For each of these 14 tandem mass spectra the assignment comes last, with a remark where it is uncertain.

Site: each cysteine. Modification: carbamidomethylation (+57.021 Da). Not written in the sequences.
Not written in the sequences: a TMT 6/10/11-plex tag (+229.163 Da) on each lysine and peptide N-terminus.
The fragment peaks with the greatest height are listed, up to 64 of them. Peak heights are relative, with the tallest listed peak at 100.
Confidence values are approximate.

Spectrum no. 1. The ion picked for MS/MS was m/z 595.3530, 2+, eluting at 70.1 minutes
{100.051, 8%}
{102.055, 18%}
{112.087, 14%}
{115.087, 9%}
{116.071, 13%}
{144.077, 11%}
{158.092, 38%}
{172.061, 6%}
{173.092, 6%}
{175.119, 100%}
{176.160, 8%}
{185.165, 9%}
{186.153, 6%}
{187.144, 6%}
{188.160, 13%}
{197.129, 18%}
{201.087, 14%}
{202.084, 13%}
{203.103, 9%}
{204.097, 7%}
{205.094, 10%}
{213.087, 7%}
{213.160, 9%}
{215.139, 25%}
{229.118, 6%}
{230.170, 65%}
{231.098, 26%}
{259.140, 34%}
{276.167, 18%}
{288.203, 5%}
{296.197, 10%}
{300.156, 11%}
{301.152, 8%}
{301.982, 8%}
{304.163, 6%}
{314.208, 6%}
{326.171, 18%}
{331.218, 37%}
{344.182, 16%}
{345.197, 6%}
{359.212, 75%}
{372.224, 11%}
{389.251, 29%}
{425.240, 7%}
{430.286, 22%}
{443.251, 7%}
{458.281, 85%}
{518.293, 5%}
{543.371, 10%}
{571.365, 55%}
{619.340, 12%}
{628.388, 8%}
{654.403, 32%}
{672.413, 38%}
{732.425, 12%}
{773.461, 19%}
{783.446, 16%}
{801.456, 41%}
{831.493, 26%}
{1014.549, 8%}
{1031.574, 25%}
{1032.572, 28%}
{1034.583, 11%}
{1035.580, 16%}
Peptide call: EVITEITR
ID confidence: 99%
Peaks accounted for: 102.055 imm. E | 112.087 imm. R-NH3 | 158.092 y1-NH3 | 175.119 y1 | 185.165 int VI-CO | 187.144 int IT-CO | 197.129 int IT-H2O | 203.103 int TE-CO | 213.087 int TE-H2O | 213.160 int VI | 215.139 int IT | 230.170 whole tag | 231.098 int TE | 259.140 y2-NH3 | 276.167 y2 | 296.197 int VIT-H2O | 314.208 int VIT | 326.171 int ITE-H2O | 331.218 a1 | 344.182 int ITE | 359.212 b1 | 372.224 y3-NH3 | 389.251 y3 | 430.286 a2 | 443.251 int VITE | 458.281 b2 | 518.293 y4 | 543.371 a3 | 571.365 b3 | 619.340 y5 | 654.403 b4-H2O | 672.413 b4 | 732.425 y6 | 773.461 a5 | 783.446 b5-H2O | 801.456 b5 | 831.493 y7

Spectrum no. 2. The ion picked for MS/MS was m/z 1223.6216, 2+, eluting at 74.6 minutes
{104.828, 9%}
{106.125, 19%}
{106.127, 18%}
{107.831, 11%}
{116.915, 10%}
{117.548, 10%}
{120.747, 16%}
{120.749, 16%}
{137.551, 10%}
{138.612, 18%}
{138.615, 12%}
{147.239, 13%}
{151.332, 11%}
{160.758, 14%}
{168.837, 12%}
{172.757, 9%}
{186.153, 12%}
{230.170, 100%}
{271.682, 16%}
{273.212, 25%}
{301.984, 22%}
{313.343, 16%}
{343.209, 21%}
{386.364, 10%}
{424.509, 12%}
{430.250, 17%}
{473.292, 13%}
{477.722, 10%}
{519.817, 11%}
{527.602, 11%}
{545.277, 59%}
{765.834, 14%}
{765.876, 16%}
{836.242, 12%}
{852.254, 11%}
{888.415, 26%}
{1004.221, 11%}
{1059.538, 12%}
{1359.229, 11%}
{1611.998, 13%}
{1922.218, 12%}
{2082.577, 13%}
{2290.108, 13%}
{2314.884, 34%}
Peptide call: AEDVEDIEEAAEESKPAR
ID confidence: 60%
Peaks accounted for: 230.170 whole tag | 273.212 a1 | 343.209 y3 | 430.250 b2 | 545.277 b3 | 888.415 b6

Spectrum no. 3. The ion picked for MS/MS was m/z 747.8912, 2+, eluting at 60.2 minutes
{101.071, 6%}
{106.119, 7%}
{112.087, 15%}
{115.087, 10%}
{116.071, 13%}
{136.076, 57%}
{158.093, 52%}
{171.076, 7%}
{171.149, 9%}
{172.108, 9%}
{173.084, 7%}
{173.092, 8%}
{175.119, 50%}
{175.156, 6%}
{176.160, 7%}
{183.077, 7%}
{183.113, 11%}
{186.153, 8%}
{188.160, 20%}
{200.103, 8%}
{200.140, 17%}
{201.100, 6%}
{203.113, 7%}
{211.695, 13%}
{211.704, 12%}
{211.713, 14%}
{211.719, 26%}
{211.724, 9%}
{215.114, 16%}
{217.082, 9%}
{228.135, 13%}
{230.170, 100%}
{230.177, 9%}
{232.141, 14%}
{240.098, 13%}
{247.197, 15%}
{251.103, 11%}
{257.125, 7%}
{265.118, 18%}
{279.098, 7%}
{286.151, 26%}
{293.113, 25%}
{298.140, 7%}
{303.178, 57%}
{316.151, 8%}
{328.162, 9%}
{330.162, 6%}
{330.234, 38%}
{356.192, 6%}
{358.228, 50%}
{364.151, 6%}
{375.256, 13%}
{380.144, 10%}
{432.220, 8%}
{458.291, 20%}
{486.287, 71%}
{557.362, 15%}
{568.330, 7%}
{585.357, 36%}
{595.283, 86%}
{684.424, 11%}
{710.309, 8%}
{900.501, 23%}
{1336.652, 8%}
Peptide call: QQVVTDYEAGR
ID confidence: 99%
Peaks accounted for: 101.071 imm. Q | 112.087 imm. R-NH3 | 136.076 imm. Y | 158.093 y1-NH3 | 175.119 y1 | 200.140 int QV-CO | 215.114 y2-NH3 | 217.082 int TD | 228.135 int QV | 230.170 whole tag | 232.141 y2 | 251.103 int DY-CO | 265.118 int YE-CO | 279.098 int DY | 286.151 y3-NH3 | 293.113 int YE | 298.140 int VTD-H2O | 303.178 y3 | 316.151 int VTD | 330.234 a1 | 358.228 b1 | 364.151 int YEA | 380.144 int TDY | 432.220 y4 | 458.291 a2 | 486.287 b2 | 557.362 a3 | 568.330 b3-NH3 | 585.357 b3 | 595.283 y5 | 684.424 b4 | 710.309 y6 | 900.501 b6

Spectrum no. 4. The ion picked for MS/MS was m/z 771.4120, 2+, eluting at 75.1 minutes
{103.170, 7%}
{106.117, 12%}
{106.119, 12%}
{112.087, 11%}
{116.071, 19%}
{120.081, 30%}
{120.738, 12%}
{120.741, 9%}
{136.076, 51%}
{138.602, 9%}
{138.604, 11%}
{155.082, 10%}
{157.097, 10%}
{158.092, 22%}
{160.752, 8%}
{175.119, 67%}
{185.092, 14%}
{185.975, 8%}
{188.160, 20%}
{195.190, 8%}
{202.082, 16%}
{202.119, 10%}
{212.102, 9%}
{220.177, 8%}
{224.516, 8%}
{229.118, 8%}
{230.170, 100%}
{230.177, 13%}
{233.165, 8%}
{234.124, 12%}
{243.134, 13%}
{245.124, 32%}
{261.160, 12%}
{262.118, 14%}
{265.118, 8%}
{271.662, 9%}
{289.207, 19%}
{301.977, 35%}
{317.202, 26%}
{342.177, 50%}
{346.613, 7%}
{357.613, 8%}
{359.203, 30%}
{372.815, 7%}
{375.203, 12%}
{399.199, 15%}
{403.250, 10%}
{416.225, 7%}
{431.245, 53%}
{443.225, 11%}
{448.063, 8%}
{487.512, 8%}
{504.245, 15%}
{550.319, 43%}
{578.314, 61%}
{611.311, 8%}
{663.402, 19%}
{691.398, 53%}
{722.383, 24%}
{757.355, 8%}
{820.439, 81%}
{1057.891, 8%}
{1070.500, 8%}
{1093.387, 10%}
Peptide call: SNFIEVYTPSR
ID confidence: 99%
Peaks accounted for: 112.087 imm. R-NH3 | 120.081 imm. F | 136.076 imm. Y | 157.097 int PS-CO | 158.092 y1-NH3 | 175.119 y1 | 185.092 int PS | 229.118 int EV | 230.170 whole tag | 233.165 int FI-CO | 234.124 int NF-CO | 243.134 int IE | 245.124 y2-NH3 | 261.160 int FI | 262.118 int NF | 265.118 int YT | 289.207 a1 | 317.202 b1 | 342.177 y3-NH3 | 359.203 y3 | 375.203 int NFI | 403.250 a2 | 431.245 b2 | 443.225 y4-NH3 | 504.245 int NFIE | 550.319 a3 | 578.314 b3 | 663.402 a4 | 691.398 b4 | 722.383 y6 | 820.439 b5

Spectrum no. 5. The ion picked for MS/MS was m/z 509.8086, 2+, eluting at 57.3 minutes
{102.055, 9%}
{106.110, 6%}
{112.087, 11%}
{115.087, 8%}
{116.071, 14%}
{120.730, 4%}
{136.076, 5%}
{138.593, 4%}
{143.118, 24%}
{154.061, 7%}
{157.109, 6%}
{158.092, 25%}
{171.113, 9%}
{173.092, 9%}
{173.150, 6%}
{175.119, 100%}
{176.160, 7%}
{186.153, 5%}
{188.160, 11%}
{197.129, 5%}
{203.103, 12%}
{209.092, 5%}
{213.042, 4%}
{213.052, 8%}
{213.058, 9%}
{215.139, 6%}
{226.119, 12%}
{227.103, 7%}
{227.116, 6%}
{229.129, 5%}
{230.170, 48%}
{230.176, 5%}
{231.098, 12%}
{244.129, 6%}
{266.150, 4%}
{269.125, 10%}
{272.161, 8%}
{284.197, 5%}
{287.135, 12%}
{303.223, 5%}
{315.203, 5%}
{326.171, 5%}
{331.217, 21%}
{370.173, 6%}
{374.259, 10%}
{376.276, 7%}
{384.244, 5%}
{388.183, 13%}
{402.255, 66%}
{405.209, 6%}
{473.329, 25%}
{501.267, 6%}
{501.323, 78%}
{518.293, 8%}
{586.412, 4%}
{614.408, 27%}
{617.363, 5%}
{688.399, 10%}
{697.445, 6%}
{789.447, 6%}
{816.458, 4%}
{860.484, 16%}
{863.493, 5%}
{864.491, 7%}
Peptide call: TAVITER
ID confidence: 99%
Peaks accounted for: 102.055 imm. E | 112.087 imm. R-NH3 | 143.118 int AV-CO | 157.109 y1-H2O | 158.092 y1-NH3 | 171.113 int AV | 175.119 y1 | 197.129 int IT-H2O | 203.103 int TE-CO | 215.139 int IT | 230.170 whole tag | 231.098 int TE | 284.197 int AVI | 287.135 y2-NH3 | 303.223 a1 | 331.217 b1 | 374.259 a2 | 384.244 b2-H2O | 388.183 y3-NH3 | 402.255 b2 | 405.209 y3 | 473.329 a3 | 501.267 y4-NH3 | 501.323 b3 | 518.293 y4 | 586.412 a4 | 614.408 b4 | 617.363 y5 | 688.399 y6 | 697.445 b5-H2O

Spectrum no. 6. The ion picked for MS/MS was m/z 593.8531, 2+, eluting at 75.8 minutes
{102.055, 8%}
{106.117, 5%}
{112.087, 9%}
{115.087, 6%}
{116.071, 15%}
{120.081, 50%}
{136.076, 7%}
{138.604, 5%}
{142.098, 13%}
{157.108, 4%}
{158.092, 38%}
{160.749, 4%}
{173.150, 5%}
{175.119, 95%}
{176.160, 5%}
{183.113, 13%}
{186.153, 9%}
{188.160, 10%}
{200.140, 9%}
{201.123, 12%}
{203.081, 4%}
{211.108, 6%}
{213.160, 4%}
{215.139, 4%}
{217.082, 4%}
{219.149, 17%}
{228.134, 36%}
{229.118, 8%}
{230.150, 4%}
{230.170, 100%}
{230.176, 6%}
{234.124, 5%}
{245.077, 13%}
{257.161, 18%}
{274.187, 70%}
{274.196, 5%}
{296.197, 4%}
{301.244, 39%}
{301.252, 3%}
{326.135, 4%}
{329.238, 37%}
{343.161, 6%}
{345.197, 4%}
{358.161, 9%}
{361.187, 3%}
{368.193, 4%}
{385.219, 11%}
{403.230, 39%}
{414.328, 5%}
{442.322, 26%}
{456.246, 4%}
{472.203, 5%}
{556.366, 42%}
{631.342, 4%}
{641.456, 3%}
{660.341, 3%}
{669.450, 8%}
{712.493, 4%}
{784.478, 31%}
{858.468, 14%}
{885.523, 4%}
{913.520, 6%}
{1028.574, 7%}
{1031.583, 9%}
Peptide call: VLNLDEVR
ID confidence: 95%
Peaks accounted for: 102.055 imm. E | 112.087 imm. R-NH3 | 157.108 y1-H2O | 158.092 y1-NH3 | 175.119 y1 | 200.140 int LN-CO | 201.123 int LD-CO | 217.082 int DE-CO | 228.134 int LN | 229.118 int LD | 230.170 whole tag | 245.077 int DE | 257.161 y2-NH3 | 274.187 y2 | 301.244 a1 | 329.238 b1 | 343.161 int NLD | 358.161 int LDE | 385.219 y3-H2O | 403.230 y3 | 414.328 a2 | 442.322 b2 | 456.246 int LNLD | 472.203 int NLDE | 556.366 b3 | 631.342 y5 | 641.456 a4 | 669.450 b4 | 784.478 b5 | 858.468 y7 | 885.523 a6 | 913.520 b6

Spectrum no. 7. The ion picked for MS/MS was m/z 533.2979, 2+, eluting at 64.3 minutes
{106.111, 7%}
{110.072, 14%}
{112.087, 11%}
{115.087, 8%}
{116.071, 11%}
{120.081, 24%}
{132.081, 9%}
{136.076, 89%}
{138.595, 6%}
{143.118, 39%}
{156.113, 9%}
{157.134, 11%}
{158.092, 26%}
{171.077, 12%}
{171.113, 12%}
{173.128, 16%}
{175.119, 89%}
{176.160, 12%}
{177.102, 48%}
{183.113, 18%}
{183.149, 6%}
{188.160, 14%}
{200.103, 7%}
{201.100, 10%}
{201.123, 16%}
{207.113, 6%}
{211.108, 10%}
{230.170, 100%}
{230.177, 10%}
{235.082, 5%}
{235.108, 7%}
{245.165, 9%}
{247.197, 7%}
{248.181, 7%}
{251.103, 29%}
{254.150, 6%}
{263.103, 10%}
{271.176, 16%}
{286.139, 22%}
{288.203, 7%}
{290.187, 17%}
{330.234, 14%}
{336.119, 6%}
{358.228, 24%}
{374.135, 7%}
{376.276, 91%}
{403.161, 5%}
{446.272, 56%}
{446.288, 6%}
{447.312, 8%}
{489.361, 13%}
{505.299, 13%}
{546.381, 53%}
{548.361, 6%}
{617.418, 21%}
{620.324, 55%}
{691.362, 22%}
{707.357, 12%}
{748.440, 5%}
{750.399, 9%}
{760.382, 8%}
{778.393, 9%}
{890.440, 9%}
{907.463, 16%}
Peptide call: QFDASIR
ID confidence: 99%
Peaks accounted for: 112.087 imm. R-NH3 | 120.081 imm. F | 158.092 y1-NH3 | 175.119 y1 | 230.170 whole tag | 271.176 y2-NH3 | 288.203 y2 | 330.234 a1 | 358.228 b1 | 446.272 y4 | 505.299 b2 | 620.324 b3 | 691.362 b4 | 750.399 a5 | 760.382 b5-H2O | 778.393 b5

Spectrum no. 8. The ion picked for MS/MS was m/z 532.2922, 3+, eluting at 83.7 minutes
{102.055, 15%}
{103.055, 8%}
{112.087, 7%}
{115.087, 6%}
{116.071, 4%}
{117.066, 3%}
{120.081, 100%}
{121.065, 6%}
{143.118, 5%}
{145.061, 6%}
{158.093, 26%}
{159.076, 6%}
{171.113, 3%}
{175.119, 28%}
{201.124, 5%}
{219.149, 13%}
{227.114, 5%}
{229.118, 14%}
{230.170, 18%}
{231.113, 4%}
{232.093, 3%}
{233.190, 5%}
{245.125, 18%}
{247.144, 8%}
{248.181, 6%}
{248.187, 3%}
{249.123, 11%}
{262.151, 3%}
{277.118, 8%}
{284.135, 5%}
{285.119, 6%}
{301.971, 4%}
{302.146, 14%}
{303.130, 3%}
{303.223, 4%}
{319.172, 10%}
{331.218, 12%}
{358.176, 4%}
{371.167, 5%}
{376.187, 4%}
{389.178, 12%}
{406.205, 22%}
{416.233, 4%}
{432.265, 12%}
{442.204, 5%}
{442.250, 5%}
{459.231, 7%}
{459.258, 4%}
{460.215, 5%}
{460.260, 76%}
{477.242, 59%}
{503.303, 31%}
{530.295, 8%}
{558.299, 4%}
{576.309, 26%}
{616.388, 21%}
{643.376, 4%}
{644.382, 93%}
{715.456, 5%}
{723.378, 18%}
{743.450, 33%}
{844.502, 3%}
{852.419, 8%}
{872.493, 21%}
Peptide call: TEAIVEFVASGSR
ID confidence: 99%
Peaks accounted for: 102.055 imm. E | 112.087 imm. R-NH3 | 117.066 int SG-CO | 120.081 imm. F | 143.118 int VA-CO | 145.061 int SG | 158.093 y1-NH3 | 159.076 int AS | 171.113 int VA | 175.119 y1 | 201.124 int VE-CO | 219.149 int FV-CO | 229.118 int VE | 230.170 whole tag | 232.093 int SGS | 245.125 y2-NH3 | 247.144 int FV | 249.123 int EF-CO | 262.151 y2 | 277.118 int EF | 302.146 y3-NH3 | 303.130 int ASGS | 303.223 a1 | 319.172 y3 | 331.218 b1 | 358.176 int VEF-H2O | 376.187 int VEF | 389.178 y4-NH3 | 406.205 y4 | 432.265 a2 | 442.250 b2-H2O | 459.231 y5-H2O | 460.215 y5-NH3 | 460.260 b2 | 477.242 y5 | 503.303 a3 | 558.299 y6-H2O | 576.309 y6 | 616.388 a4 | 644.382 b4 | 715.456 a5 | 723.378 y7 | 743.450 b5 | 844.502 a6 | 852.419 y8 | 872.493 b6

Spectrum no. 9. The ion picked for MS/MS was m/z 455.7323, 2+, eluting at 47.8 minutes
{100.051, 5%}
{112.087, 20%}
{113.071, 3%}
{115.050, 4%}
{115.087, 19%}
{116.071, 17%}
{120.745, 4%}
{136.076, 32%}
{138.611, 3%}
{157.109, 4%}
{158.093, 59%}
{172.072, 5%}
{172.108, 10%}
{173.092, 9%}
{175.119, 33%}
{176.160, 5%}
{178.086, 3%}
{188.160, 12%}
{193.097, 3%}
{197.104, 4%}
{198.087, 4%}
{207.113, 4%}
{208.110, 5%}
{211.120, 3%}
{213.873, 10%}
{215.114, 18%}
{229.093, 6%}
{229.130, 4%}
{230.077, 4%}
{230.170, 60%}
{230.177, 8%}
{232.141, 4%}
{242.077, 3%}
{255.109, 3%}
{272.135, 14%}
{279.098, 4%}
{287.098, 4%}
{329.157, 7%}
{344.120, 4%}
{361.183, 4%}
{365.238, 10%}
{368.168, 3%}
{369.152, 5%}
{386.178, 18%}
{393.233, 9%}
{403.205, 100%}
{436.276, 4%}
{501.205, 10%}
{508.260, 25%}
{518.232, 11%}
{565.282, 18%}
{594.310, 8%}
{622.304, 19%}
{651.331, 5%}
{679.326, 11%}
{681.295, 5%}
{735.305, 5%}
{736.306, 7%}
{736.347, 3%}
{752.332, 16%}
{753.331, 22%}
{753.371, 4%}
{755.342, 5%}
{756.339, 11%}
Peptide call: YDGGGGR
ID confidence: 99%
Peaks accounted for: 112.087 imm. R-NH3 | 115.050 int GG | 136.076 imm. Y | 157.109 y1-H2O | 158.093 y1-NH3 | 172.072 int GGG | 175.119 y1 | 215.114 y2-NH3 | 229.093 int GGGG | 230.077 int DGG | 230.170 whole tag | 232.141 y2 | 272.135 y3-NH3 | 287.098 int DGGG | 329.157 y4-NH3 | 365.238 a1 | 386.178 y5-NH3 | 393.233 b1 | 403.205 y5 | 501.205 y6-NH3 | 508.260 b2 | 518.232 y6 | 565.282 b3 | 594.310 a4 | 622.304 b4 | 651.331 a5 | 679.326 b5 | 736.347 b6

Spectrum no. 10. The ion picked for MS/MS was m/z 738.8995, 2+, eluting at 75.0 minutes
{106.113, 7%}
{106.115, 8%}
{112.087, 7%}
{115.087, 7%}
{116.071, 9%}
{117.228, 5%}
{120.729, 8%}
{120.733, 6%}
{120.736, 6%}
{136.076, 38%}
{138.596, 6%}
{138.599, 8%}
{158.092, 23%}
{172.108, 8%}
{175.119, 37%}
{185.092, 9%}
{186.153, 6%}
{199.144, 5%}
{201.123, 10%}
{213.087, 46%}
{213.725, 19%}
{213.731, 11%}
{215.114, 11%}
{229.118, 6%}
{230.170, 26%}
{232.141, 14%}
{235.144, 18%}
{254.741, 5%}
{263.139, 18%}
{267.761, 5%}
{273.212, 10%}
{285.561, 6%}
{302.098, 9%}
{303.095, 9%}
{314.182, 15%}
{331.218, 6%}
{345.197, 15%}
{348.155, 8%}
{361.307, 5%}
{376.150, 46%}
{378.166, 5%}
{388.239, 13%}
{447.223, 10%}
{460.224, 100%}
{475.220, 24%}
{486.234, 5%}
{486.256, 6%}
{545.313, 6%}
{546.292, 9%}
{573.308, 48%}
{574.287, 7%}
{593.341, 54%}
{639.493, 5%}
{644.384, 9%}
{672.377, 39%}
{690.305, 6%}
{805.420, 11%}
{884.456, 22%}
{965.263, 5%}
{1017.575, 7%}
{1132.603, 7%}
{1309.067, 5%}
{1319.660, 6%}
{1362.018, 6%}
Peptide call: DDIVPDYVVGR
ID confidence: 99%
Peaks accounted for: 112.087 imm. R-NH3 | 136.076 imm. Y | 158.092 y1-NH3 | 175.119 y1 | 185.092 int PD-CO | 199.144 int VV | 201.123 int DI-CO | 213.087 int PD | 215.114 y2-NH3 | 229.118 int DI | 230.170 whole tag | 232.141 y2 | 235.144 int YV-CO | 263.139 int YV | 314.182 y3-NH3 | 345.197 b1 | 376.150 int PDY | 378.166 int DYV | 460.224 b2 | 475.220 int VPDY | 545.313 a3 | 573.308 b3 | 574.287 int PDYVV | 593.341 y5 | 644.384 a4 | 672.377 b4 | 805.420 y7 | 884.456 b6 | 1017.575 y9 | 1132.603 y10

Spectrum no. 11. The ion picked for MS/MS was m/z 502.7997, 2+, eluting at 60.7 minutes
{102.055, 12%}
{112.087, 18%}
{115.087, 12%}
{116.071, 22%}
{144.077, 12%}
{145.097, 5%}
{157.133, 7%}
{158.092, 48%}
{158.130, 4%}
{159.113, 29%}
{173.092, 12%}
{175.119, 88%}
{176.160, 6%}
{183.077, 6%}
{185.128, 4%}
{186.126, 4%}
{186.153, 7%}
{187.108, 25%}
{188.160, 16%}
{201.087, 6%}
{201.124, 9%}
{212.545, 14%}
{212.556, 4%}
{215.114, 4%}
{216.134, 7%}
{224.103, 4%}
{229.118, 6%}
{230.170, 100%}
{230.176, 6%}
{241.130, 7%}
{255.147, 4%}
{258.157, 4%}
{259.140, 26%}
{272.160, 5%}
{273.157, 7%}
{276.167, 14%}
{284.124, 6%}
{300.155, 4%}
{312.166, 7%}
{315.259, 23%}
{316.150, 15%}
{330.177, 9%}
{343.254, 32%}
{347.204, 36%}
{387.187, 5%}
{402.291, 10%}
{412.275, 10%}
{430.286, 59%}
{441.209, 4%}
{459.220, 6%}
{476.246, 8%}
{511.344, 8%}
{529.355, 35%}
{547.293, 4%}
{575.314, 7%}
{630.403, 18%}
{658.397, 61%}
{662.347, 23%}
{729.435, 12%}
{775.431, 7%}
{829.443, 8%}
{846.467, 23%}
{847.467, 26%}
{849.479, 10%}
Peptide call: LSVEATR
ID confidence: 99%
Peaks accounted for: 102.055 imm. E | 112.087 imm. R-NH3 | 145.097 int AT-CO | 158.092 y1-NH3 | 159.113 int SV-CO | 173.092 int AT | 175.119 y1 | 183.077 int EA-H2O | 187.108 int SV | 201.087 int EA | 201.124 int VE-CO | 229.118 int VE | 230.170 whole tag | 258.157 y2-H2O | 259.140 y2-NH3 | 276.167 y2 | 300.155 int VEA | 315.259 a1 | 316.150 int SVE | 330.177 y3-NH3 | 343.254 b1 | 347.204 y3 | 387.187 int SVEA | 402.291 a2 | 412.275 b2-H2O | 430.286 b2 | 459.220 y4-NH3 | 476.246 y4 | 511.344 b3-H2O | 529.355 b3 | 575.314 y5 | 630.403 a4 | 658.397 b4 | 662.347 y6 | 729.435 b5

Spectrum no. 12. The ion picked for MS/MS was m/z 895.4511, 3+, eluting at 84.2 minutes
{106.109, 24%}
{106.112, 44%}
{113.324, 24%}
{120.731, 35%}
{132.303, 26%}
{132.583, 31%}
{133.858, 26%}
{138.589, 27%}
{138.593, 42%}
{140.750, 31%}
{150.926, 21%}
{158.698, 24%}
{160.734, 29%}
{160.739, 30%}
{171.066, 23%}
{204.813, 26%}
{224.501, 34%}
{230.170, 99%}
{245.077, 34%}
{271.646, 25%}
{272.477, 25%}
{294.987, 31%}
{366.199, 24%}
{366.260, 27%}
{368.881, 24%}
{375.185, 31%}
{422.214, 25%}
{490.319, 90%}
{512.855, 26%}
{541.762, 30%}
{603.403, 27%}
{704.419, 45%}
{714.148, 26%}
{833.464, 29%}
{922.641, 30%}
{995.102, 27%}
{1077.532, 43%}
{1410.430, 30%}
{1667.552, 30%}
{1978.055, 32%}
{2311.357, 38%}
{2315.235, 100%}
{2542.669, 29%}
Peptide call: LVFDEEDEQM(ox)VSGEDLLGGK
ID confidence: 90%
Peaks accounted for: 230.170 whole tag | 490.319 y3 | 603.403 y4 | 704.419 b4 | 833.464 b5 | 1077.532 b7

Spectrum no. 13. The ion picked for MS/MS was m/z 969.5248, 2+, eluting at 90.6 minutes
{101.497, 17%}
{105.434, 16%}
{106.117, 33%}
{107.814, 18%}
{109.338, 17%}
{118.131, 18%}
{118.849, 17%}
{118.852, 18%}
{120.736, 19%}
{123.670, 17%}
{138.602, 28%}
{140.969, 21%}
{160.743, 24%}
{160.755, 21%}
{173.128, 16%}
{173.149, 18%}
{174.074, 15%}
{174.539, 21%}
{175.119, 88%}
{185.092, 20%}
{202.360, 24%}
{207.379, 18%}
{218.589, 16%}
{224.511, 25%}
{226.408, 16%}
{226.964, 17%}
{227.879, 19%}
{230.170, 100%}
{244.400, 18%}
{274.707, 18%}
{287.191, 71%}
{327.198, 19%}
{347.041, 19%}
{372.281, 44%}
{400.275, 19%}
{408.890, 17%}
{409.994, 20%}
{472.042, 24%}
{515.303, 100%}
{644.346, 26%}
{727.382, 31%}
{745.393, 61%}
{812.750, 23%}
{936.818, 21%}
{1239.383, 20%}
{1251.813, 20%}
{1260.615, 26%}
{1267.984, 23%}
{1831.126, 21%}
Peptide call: GIDETVSSIVSTTMIR
ID confidence: 90%
Peaks accounted for: 175.119 y1 | 230.170 whole tag | 287.191 b1 | 372.281 a2 | 400.275 b2 | 515.303 b3 | 644.346 b4 | 727.382 b5-H2O | 745.393 b5

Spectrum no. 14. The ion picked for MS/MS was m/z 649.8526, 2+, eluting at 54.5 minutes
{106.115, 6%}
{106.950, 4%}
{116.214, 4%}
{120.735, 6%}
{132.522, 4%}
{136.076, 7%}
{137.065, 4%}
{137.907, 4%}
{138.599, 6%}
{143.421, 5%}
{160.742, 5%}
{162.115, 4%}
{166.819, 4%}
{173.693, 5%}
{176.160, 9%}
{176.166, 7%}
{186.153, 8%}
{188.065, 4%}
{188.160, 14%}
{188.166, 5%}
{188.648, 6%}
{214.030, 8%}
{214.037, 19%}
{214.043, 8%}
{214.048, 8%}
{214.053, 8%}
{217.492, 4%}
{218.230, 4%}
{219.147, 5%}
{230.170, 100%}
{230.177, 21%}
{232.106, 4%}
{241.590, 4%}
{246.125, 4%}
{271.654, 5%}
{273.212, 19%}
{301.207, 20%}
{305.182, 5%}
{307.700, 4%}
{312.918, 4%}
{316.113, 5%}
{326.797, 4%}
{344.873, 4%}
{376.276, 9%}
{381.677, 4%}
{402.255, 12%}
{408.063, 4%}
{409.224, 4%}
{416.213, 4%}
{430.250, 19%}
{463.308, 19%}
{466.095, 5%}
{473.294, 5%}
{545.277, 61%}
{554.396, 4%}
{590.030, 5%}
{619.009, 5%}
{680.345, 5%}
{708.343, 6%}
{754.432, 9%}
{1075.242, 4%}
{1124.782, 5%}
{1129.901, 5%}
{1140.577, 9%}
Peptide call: AEDYQSK
ID confidence: 99%
Peaks accounted for: 136.076 imm. Y | 230.170 whole tag | 273.212 a1 | 301.207 b1 | 376.276 y1 | 402.255 a2 | 430.250 b2 | 463.308 y2 | 545.277 b3 | 680.345 a4 | 708.343 b4 | 754.432 y4

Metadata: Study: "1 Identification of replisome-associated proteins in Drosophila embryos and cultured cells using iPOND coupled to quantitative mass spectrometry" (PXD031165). Origin (species): Drosophila melanogaster. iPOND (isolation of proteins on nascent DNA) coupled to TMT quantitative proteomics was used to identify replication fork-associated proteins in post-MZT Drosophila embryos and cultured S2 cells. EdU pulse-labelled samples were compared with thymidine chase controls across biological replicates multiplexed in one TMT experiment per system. Experimental condition: material: whole embryos; time: 3-5 h after egg laying (post-MZT); extract: iPOND streptavidin pull-down of EdU-labelled nascent chromatin; multiplexed conditions: EdU pulse and thymidine chase replicates. Digestion enzyme: trypsin. Dissociation method: HCD.